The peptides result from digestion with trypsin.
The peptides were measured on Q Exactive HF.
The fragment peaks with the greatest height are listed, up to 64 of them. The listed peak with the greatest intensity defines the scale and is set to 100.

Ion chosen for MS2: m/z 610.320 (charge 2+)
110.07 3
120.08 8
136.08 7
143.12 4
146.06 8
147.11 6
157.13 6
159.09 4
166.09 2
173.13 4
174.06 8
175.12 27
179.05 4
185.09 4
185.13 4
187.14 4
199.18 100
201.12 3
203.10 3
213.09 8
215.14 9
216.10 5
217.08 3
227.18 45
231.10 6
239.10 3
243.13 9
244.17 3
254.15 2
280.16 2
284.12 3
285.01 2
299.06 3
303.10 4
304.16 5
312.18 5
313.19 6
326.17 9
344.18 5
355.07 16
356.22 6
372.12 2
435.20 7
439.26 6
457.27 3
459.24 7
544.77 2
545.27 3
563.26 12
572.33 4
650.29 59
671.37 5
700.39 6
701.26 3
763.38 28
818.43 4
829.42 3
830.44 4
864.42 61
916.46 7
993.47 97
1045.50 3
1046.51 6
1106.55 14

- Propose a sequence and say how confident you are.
  LLETLSQMER
Match confidence: 99%

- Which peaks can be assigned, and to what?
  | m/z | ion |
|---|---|
| 173.13 | internal LS-CO |
| 175.12 | y1 |
| 187.14 | internal TL-CO |
| 199.18 | a2 |
| 201.12 | internal LS |
| 203.10 | internal ET-CO |
| 213.09 | internal ET-H2O |
| 215.14 | internal TL |
| 216.10 | internal SQ |
| 227.18 | b2 |
| 231.10 | internal ET |
| 243.13 | internal LE |
| 304.16 | y2 |
| 326.17 | internal LET-H2O |
| 344.18 | internal LET |
| 356.22 | b3 |
| 435.20 | y3 |
| 439.26 | b4-H2O |
| 457.27 | b4 |
| 545.27 | y9-NH3 2+ |
| 563.26 | y4 |
| 650.29 | y5 |
| 763.38 | y6 |
| 864.42 | y7 |
| 993.47 | y8 |
| 1106.55 | y9 |

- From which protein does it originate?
  Two pore channel protein 1 (TPCN1, Q9ULQ1), residues 740 to 749.